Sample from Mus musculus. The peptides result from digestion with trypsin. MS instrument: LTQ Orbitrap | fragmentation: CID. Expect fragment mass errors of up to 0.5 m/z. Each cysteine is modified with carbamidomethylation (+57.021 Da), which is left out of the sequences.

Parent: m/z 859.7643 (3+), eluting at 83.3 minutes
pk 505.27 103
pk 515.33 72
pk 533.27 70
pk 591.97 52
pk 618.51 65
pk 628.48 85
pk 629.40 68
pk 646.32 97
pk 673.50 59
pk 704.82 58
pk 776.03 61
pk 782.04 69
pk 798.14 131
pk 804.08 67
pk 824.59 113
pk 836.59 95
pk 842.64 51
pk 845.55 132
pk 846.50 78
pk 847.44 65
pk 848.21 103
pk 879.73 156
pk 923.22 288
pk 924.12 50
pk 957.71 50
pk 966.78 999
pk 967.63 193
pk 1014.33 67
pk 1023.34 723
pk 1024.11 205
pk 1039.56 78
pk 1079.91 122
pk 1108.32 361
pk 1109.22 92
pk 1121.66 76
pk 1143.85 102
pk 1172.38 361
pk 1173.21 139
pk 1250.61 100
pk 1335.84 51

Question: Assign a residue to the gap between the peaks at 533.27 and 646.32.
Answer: Peak-to-peak difference 113.05; matches leucine or isoleucine (L/I), residue mass 113.08.

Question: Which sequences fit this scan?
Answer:
1. AYGAGLLSSYGELLHSLSEEPEVR (prob. 99%)

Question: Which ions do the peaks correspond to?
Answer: y7 845.55, y10^2+ 591.97, y12^2+ 704.82, y14^2+ 798.14, y15^2+ 879.73, y16^2+ 923.22, y17^2+ 966.78, y18^2+ 1023.34, y19^2+ 1079.91, y20^2+ 1108.32, y22^2+ 1172.38, y22^3+ 782.04, b6 533.27, b7 646.32, b20^2+ 1039.56, b6-18 515.33, b7-18 628.48, a6 505.27, y21^2+ or b22-18^2+ 1143.85, y7 13C 846.50